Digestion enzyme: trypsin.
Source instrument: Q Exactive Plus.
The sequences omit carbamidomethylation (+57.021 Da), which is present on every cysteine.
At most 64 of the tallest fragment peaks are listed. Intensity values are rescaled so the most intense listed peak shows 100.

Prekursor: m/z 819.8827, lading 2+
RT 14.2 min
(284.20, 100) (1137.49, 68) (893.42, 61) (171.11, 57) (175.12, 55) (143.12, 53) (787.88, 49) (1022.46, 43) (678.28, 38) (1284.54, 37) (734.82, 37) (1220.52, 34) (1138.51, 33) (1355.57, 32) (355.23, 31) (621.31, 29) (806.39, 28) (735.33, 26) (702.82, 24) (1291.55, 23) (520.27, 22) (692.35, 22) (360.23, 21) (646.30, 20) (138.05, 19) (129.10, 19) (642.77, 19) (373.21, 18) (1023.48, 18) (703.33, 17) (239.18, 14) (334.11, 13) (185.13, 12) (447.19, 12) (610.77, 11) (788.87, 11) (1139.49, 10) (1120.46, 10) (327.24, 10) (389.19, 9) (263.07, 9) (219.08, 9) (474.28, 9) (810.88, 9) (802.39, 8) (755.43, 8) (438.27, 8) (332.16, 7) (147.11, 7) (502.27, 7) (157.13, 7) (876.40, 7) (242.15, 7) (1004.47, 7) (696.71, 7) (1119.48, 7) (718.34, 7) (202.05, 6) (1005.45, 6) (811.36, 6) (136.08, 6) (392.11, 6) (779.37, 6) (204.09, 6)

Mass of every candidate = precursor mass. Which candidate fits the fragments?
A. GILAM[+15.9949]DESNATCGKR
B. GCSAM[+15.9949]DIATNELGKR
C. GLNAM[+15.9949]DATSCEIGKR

A
Count the b and y ions that match: 19 for A, 2 for B and 4 for C.

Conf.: near certain
Peaks accounted for: 143.12 = a2+; 157.13 = internal LA-CO; 171.11 = b2+; 175.12 = y1+; 185.13 = internal LA; 219.08 = internal AM[+15.9949]; 263.07 = internal M[+15.9949]D; 284.20 = b3+; 327.24 = a4+; 332.16 = internal LAM[+15.9949]; 334.11 = internal AM[+15.9949]D; 355.23 = b4+; 360.23 = y3+; 392.11 = internal M[+15.9949]DE; 447.19 = internal LAM[+15.9949]D; 502.27 = b5+; 520.27 = y4+; 610.77 = y11-CH4SO++; 621.31 = y5+; 642.77 = y11++; 678.28 = y12++; 692.35 = y6+; 734.82 = y13++; 787.88 = precursor-CH4SO++; 806.39 = y7+; 810.88 = precursor-H2O++; 811.36 = precursor-NH3++; 876.40 = y8-NH3+; 893.42 = y8+; 1004.47 = y9-H2O+; 1005.45 = y9-NH3+; 1022.46 = y9+; 1119.48 = b11+; 1120.46 = y10-NH3+; 1137.49 = y10+; 1284.54 = y11+; 1355.57 = y12+